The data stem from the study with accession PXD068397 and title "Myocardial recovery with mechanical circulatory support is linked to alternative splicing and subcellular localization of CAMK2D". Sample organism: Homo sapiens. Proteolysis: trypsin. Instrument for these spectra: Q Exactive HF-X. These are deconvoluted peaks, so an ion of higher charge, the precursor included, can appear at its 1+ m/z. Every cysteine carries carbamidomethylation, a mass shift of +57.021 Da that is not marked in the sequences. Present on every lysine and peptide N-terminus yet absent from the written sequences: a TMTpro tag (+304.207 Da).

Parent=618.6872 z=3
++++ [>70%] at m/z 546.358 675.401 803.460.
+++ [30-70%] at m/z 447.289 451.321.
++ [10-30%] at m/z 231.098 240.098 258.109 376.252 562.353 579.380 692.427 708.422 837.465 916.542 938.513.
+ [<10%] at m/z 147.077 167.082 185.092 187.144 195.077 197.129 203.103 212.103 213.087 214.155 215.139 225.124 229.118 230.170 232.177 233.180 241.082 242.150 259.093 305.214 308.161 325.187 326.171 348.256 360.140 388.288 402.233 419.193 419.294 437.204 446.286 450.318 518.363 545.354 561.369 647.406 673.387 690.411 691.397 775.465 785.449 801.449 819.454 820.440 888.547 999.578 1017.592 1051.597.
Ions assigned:
451.32	y1
579.38	y2
708.42	y3
837.47	y4
938.51	y5
1051.60	y6
376.25	b1
447.29	b2
546.36	b3
675.40	b4
803.46	b5
916.54	b6
1017.59	b7
561.37	y2-18
562.35	y2-17
690.41	y3-18
691.40	y3-17
819.45	y4-18
820.44	y4-17
785.45	b5-18
999.58	b7-18
348.26	a1
419.29	a2
518.36	a3
647.41	a4
775.47	a5
888.55	a6
187.14	int(LT-28)
197.13	int(LT-18)
203.10	int(TE-28)
213.09	int(TE-18)
214.16	int(QL-28)
215.14	int(LT)
229.12	int(VE)
231.10	int(TE)
240.10	int(EQ-18)
241.08	int(EE-18)
242.15	int(QL)
258.11	int(EQ)
259.09	int(EE)
360.14	int(TEE)
305.21	whole tag
Peptide matches:
#1 AAVEQLTEEQK	confident
Share of listed intensity explained: 87%; Bonds covered: 10 of 10; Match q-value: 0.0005; Protein match: Troponin C, slow skeletal and cardiac muscles (TNNC1, P63316)